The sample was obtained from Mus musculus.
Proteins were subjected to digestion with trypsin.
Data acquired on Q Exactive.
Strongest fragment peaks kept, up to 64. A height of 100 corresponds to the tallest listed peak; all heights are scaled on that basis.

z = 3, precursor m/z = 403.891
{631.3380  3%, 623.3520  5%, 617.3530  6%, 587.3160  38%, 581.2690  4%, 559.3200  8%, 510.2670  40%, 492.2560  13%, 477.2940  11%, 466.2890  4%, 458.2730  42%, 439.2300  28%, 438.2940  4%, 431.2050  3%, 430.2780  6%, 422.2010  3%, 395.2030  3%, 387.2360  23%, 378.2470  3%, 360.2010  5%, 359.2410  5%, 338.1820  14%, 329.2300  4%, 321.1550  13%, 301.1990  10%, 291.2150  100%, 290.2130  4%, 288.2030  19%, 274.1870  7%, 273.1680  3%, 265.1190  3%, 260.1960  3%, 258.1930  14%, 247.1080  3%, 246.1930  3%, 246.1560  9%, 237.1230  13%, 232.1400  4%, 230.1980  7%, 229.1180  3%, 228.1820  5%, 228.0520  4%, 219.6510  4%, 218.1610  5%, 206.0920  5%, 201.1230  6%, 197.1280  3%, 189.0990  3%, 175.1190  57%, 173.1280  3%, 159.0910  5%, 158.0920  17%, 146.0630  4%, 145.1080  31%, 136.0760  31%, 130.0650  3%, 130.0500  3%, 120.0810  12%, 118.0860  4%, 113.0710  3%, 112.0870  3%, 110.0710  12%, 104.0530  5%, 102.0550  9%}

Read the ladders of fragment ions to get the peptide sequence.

Precursor m/z 403.891 at 3+ works out to 1208.651 Da neutral mass.

Reading the y ions from the C-terminus, with water plus a proton (19.018) as the start:
y1 175.1190: +156.1012 = R
y2 338.1820: +163.0630 = Y
y3 439.2300: +101.0480 = T
y4 510.2670: +71.0370 = A
y5 623.3520: +113.0850 = L/I
Last y ion to MH+: 586.31 = an unread stretch

The b ions, taken from the N-terminus, build up from a proton (1.007):
b1 258.1930: +257.1857 = L/I with the terminal +144.10
b2 387.2360: +129.0430 = E
b3 458.2730: +71.0370 = A
b4 587.3160: +129.0430 = E

The match is the peptide (itraq4)-LEAEIATYR. Its calculated mass is 1208.652 Da. These steps cannot tell L from I.

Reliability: 99%
Fragment annotation:
* 102.0550 = imm E
* 112.0870 = imm R-NH3
* 136.0760 = imm Y
* 145.1080 = tag ion
* 158.0920 = y(1)-NH3
* 175.1190 = y(1)
* 230.1980 = a(1)
* 237.1230 = internal-TY-CO
* 247.1080 = internal-TY-H2O
* 258.1930 = b(1)
* 265.1190 = internal-TY
* 321.1550 = y(2)-NH3
* 338.1820 = y(2)
* 359.2410 = a(2)
* 387.2360 = b(2)
* 422.2010 = y(3)-NH3
* 430.2780 = a(3)
* 439.2300 = y(3)
* 458.2730 = b(3)
* 492.2560 = y(4)-H2O
* 510.2670 = y(4)
* 559.3200 = a(4)
* 587.3160 = b(4)
* 623.3520 = y(5)